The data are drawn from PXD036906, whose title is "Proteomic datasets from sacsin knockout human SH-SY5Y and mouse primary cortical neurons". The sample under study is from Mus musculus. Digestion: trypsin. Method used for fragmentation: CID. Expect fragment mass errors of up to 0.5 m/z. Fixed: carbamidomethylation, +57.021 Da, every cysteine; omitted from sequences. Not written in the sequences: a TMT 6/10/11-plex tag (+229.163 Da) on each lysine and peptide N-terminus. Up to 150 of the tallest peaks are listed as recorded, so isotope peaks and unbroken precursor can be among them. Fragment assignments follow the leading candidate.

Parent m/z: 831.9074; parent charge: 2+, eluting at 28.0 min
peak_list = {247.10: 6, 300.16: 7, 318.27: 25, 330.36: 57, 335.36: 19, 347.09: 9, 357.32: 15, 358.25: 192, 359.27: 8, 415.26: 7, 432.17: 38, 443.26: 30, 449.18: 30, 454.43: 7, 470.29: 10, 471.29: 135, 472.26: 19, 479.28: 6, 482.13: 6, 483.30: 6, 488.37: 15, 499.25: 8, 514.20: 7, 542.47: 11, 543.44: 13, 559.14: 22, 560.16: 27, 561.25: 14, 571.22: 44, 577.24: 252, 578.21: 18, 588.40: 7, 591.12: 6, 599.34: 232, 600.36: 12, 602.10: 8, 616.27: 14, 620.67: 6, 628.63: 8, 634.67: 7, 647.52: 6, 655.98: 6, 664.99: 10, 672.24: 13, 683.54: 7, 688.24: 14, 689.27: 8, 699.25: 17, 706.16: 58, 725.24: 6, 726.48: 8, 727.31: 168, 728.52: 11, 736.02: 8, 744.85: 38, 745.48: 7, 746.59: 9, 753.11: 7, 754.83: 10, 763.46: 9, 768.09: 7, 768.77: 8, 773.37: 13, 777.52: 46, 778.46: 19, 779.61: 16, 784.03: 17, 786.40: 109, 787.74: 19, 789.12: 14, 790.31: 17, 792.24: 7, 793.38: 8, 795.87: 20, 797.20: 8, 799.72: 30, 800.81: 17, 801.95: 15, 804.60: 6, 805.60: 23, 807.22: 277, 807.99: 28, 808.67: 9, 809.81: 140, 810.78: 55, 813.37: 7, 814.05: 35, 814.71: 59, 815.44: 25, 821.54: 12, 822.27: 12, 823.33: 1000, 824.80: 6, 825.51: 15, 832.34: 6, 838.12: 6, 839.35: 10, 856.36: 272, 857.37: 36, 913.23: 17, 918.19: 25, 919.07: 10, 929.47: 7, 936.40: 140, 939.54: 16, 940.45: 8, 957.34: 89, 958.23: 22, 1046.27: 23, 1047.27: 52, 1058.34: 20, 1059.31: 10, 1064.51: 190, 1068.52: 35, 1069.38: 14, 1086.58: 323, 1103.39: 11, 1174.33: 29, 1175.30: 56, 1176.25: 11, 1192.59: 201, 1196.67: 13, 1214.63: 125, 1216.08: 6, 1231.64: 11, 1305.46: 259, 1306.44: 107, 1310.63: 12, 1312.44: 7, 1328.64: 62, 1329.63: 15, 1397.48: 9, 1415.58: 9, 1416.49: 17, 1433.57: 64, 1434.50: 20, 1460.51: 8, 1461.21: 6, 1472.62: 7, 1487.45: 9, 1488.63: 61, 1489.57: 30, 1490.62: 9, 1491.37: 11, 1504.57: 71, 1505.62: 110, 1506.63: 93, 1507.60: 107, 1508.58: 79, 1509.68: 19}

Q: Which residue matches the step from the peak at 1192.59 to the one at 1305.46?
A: The interval measures 112.87 and matches leucine or isoleucine (L/I), residue mass 113.08.

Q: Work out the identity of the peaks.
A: 449.18 y3 +NCR | 577.24 y4 +Q | 706.16 y5 +E | 807.22 y6 +T | 936.40 y7 +E | 1064.51 y8 +Q | 1192.59 y9 +Q | 1305.46 y10 +L | 358.25 b1 +Q | 471.29 b2 +L | 599.34 b3 +Q | 727.31 b4 +Q | 856.36 b5 +E | 1086.58 b7 +TE | 1214.63 b8 +Q | 1328.64 b9 +N | 1488.63 b10 +C | 432.17 y3-NH3 | 559.14 y4-H2O | 560.16 y4-NH3 | 1068.52 b7-H2O | 443.26 a2 | 571.22 a3 | 823.33 precursor-H2O 2+ | 359.27 b1 13C | 472.26 b2 13C | 578.21 y4 13C | 600.36 b3 13C | 857.37 b5 13C | 1069.38 b7-H2O 13C | 1306.44 y10 13C | 1329.63 b9 13C | 1489.57 b10 13C

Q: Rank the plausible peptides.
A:
- QLQQETEQNCR, confident, 99%

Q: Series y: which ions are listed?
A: y3, y4, y5, y6, y7, y8, y9 and y10.

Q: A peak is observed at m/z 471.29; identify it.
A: m/z 471.29 represents b2, namely the first 2 residues (QL), charge 1+.